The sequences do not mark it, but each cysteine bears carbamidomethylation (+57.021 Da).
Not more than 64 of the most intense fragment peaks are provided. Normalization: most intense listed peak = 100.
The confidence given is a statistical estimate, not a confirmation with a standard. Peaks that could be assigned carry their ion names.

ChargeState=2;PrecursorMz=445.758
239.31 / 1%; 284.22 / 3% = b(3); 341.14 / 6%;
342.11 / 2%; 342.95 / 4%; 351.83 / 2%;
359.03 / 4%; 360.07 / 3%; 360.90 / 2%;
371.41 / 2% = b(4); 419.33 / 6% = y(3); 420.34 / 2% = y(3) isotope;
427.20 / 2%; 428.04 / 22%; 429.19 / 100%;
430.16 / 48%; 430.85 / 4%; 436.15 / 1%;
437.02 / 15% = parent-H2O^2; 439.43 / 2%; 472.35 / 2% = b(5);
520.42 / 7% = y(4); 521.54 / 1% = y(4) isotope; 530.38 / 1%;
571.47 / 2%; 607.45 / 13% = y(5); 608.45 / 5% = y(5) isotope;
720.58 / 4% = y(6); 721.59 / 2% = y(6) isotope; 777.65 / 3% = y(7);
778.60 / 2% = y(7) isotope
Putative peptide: LGLSTPFR
Confidence: 0.99
Other possibilities: nothing close
Modifications: none | Monoisotopic mass: 889.5022 Da | Explained intensity: 25% | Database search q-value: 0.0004 | Observed mass: 889.501 Da

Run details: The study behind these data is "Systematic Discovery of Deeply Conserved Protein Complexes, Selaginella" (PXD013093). Species sampled: Selaginella moellendorffii. For digestion, trypsin was used. Instrument for these spectra: Orbitrap Fusion Lumos. Fragment tolerance: 0.5 m/z.